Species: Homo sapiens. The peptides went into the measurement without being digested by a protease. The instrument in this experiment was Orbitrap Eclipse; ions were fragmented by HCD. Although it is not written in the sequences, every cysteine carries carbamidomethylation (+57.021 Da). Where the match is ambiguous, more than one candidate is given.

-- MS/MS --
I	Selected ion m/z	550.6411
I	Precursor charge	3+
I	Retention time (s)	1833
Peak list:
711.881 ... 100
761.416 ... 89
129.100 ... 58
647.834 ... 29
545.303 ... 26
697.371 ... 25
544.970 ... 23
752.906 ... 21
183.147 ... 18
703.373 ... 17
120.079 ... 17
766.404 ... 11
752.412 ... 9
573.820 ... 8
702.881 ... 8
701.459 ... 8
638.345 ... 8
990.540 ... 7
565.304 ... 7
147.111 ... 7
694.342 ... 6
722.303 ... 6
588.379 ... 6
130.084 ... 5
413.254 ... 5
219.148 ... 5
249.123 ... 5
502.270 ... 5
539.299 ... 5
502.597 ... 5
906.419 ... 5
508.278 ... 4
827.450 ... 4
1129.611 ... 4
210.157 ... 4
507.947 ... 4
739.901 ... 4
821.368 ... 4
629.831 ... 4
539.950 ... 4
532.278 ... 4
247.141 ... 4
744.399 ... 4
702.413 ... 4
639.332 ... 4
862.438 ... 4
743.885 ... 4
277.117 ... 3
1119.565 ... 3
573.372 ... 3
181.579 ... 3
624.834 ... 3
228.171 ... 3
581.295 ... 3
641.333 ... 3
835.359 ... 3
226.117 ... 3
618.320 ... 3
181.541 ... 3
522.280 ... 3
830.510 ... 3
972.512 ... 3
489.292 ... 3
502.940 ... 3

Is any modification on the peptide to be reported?
No.

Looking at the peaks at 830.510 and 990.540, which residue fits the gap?
The gap equals 160.030 and corresponds to cysteine (C) with carbamidomethylation, which has a residue mass of 160.031.

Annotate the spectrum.
y1	147.11
y5	588.38
y6	701.46
y7	830.51
y8	990.54
y9(2+)	573.82
y10(2+)	638.35
y11(2+)	711.88
y12(2+)	761.42
y12(3+)	507.95
b2	228.17
b12(2+)	752.41
y1-17	130.08
y9-17	1129.61
y9-17(2+)	565.30
y10-17(2+)	629.83
y11-18(2+)	702.88
y11-17(2+)	703.37
y12-17(2+)	752.91
b2-18	210.16
b12-17(2+)	743.89
precursor-17(3+)	544.97
internal-FE-28	249.12
internal-FE	277.12
Imm-F	120.08
y12(3+) iso1	508.28
precursor-17(3+) iso1	545.30

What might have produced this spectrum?
KVFERCELARTLK - confident